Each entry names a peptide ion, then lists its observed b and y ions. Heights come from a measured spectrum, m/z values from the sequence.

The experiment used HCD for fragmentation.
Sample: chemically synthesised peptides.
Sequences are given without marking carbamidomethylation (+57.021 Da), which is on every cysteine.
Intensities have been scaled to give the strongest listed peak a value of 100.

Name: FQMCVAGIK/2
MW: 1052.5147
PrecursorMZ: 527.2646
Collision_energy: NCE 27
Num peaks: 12
147.113 5 y1
260.197 1 y2
276.134 48 b2
317.218 6 y3
388.255 8 y4
389.701 2 y7 2+
407.175 2 b3
453.730 6 y8 2+
487.324 5 y5
647.354 21 y6
778.395 100 y7
906.454 7 y8

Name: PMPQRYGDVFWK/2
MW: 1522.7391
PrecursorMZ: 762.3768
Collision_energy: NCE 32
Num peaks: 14
147.113 100 y1
229.101 31 b2
333.192 71 y2
473.216 14 b8 2+
480.261 26 y3
579.329 17 y4
596.284 17 b10 2+
648.330 63 y10 2+
713.850 14 y11 2+
945.425 74 b8
1044.493 26 b9
1191.562 80 b10
1295.653 71 y10
1377.641 20 b11

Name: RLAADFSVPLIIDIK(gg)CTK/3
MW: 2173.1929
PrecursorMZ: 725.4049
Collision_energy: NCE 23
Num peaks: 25
147.113 6 y1
382.210 5 y5 2+
408.191 11 y3
430.735 4 b8 2+
479.261 12 b9 2+
496.266 7 y7 2+
535.803 13 b10 2+
552.808 6 y8 2+
592.345 22 b11 2+
609.350 6 y9 2+
648.887 7 b12 2+
650.329 15 y4
657.876 100 y10 2+
706.401 13 b13 2+
761.394 12 b7
763.413 9 y5
860.462 78 b8
878.440 29 y6
884.012 3 b15 2+
991.524 37 y7
1070.599 18 b10
1104.608 16 y8
1183.683 8 b11
1217.692 7 y9
1314.745 20 y10